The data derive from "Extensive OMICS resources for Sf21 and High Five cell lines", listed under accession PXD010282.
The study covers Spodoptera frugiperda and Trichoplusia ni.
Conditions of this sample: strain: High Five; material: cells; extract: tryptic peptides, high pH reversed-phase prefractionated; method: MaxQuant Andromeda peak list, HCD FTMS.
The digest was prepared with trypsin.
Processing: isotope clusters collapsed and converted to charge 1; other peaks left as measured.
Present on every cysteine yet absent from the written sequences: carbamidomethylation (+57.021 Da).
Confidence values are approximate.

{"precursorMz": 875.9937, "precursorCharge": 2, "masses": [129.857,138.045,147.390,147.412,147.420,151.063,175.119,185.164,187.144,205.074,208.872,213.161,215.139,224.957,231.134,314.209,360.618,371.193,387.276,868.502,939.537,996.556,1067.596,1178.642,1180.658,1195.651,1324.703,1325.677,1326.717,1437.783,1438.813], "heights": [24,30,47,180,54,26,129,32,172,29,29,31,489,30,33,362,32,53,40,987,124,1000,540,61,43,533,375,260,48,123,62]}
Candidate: TLVIEQAGAPQQQLVR
P(correct): 0.99
Other possibilities: -
Modifications: none
Calculated monoisotopic mass: 1749.9737 Da
Backbone bonds with an ion: 10 of 15
Protein match: Histone-lysine N-methyltransferase 2C-like (LOC113500809, A0A7E5W9Z4)
Location: 2347-2362
Neutral mass: 1749.973 Da
Order taken from the database: T1-L2, P10-Q13, L14-V15
Annotated peaks: 175.119 (y1); 185.164 (int LV-CO); 187.144 (a2); 213.161 (int LV); 215.139 (b2); 314.209 (b3); 371.193 (int IEQ); 387.276 (y3); 868.502 (y7); 939.537 (y8); 996.556 (y9); 1067.596 (y10); 1195.651 (y11); 1324.703 (y12); 1437.783 (y13)